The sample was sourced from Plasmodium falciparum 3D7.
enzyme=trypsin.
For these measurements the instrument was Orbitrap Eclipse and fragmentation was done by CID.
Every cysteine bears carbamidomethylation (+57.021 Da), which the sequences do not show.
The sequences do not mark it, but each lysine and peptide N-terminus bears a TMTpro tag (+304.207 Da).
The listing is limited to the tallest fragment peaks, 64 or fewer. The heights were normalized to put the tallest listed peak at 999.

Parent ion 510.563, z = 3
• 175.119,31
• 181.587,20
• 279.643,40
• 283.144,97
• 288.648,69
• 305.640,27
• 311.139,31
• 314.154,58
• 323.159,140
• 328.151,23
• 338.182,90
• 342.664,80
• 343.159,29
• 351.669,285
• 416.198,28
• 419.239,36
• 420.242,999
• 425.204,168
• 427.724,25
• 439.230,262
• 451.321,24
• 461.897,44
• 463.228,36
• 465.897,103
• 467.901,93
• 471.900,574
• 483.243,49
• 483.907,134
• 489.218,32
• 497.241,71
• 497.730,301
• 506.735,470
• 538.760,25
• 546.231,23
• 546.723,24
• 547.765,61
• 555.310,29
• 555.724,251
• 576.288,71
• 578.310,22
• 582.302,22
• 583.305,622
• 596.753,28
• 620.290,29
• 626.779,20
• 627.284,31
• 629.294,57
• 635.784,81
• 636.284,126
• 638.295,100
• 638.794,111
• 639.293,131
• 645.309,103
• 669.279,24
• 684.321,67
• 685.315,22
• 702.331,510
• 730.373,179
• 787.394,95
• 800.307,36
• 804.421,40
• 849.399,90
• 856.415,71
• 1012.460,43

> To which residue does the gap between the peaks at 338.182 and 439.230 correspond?
The gap comes to 101.048. The residue that fits is threonine (T), residue mass 101.048.

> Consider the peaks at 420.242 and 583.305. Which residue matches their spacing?
Difference 163.063, in line with tyrosine (Y) (residue mass 163.063).

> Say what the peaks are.
* 175.119 = y1+ +R
* 338.182 = y2+ +Y
* 439.230 = y3+ +T
* 576.288 = y4+ +H
* 288.648 = y4++
* 800.307 = y6+ +GS(+79.97)
* 555.724 = y8++ +YF
* 420.242 = b1+ +D
* 583.305 = b2+ +Y
* 730.373 = b3+ +F
* 787.394 = b4+ +G
* 546.231 = b6++ +S(+79.97)H
* 596.753 = b7++ +T
* 279.643 = y4-H2O++
* 645.309 = y5-H3PO4+
* 323.159 = y5-H3PO4++
* 702.331 = y6-H3PO4+
* 351.669 = y6-H3PO4++
* 849.399 = y7-H3PO4+
* 425.204 = y7-H3PO4++
* 1012.460 = y8-H3PO4+
* 506.735 = y8-H3PO4++
* 546.723 = y8-H2O++
* 856.415 = b5-H3PO4+
* 497.241 = b6-H3PO4++
* 547.765 = b7-H3PO4++
* 629.294 = b8-H3PO4++
* 669.279 = b8-H2O++
* 555.310 = a2+
* 283.144 = int. YF-CO
* 311.139 = int. YF

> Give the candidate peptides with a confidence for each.
1. DYFGS(+79.97)HTYR [0.99]

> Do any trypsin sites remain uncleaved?
None were missed.

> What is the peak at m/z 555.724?
Ion y8++ is the peak at m/z 555.724: the last 8 residues (YFGSHTYR), charge 2+.

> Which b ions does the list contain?
b1, b2, b3, b4, b6 and b7.